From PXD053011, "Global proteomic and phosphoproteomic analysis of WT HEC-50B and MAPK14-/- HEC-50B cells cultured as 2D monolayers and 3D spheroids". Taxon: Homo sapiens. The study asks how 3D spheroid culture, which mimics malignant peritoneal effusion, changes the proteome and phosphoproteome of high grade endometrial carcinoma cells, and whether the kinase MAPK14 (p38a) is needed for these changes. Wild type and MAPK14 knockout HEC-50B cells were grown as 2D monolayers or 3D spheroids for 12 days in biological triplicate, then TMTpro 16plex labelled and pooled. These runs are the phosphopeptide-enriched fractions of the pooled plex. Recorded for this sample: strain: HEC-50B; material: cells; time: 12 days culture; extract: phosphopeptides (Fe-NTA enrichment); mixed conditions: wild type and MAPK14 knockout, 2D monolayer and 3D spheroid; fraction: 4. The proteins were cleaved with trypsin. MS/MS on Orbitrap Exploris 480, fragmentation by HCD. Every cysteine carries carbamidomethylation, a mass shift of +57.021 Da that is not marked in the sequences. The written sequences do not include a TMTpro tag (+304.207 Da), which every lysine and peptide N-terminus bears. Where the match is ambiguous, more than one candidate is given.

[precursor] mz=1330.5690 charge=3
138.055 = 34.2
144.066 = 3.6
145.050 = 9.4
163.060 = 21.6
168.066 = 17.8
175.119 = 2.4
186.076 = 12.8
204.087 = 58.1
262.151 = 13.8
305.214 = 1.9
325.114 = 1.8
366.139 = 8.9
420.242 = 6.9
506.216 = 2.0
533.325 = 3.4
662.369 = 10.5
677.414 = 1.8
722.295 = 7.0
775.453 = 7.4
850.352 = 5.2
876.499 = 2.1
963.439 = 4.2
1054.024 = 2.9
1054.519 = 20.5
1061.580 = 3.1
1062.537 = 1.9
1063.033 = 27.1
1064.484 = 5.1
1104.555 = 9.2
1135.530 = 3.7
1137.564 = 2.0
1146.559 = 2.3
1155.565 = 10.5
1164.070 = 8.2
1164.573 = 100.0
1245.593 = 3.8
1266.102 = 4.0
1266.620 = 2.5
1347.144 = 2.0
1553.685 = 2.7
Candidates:
- DLEITN(HexNAc2Hex9)ATLQSEEDSR [high]
Theoretical neutral mass: 3988.6849 Da | Cleavages seen: 13 of 15 | Residues the ladder does not order: S11-E12, E13-D14
Fragment ions:
ox HexNAc fragment: 138.055
ox HexNAc fragment: 144.066
ox HexNAc-2H2O: 168.066
y1: 175.119
ox HexNAc-H2O: 186.076
ox HexNAc: 204.087
y2: 262.151
cleaved tag: 305.214
ox HexHexNAc: 366.139
b1: 420.242
y4: 506.216
b2: 533.325
b3: 662.369
y6: 722.295
b4: 775.453
y7: 850.352
b5: 876.499
y8: 963.439
b7: 1061.580
Y0^2: 1063.033
y9: 1064.484
y10: 1135.530
Y1^2: 1164.573
Y2^2: 1266.102
Y3^2: 1347.144